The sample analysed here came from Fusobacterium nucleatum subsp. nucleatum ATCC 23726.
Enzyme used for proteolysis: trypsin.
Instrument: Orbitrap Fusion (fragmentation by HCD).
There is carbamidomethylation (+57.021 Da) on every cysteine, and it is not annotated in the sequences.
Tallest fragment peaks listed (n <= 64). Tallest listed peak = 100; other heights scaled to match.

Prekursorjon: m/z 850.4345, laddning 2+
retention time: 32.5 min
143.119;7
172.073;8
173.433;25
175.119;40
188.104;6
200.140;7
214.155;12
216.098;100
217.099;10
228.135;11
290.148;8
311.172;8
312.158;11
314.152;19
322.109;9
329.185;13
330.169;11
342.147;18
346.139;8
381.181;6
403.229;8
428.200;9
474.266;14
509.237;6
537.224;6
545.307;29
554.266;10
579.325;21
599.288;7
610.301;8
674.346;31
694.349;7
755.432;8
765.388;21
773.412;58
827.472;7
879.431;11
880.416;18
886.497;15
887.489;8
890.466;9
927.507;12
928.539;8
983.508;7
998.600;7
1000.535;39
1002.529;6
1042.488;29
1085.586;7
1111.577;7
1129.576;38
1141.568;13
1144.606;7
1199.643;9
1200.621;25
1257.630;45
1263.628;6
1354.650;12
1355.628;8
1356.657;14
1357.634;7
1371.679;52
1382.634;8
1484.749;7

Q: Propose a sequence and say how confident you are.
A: TNINGAENIVEAAIDR 0.99

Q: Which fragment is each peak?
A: 172.073 = int(NG) | 175.119 = y1 | 188.104 = a2 | 200.140 = int(NI-28) | 216.098 = b2 | 228.135 = int(NI) | 290.148 = y2 | 311.172 = b3-18 | 312.158 = b3-17 | 329.185 = b3 | 403.229 = y3 | 474.266 = y4 | 545.307 = y5 | 554.266 = b6-17 | 674.346 = y6 | 773.412 = y7 | 886.497 = y8 | 983.508 = y9-17 | 1000.535 = y9 | 1111.577 = y10-18 | 1129.576 = y10 | 1200.621 = y11 | 1257.630 = y12 | 1354.650 = y13-17 | 1371.679 = y13 | 1484.749 = y14

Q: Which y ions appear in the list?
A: y1, y2, y3, y4, y5, y6, y7, y8, y9, y10, y11, y12, y13 and y14.

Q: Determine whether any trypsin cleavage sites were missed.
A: Missed sites: 0.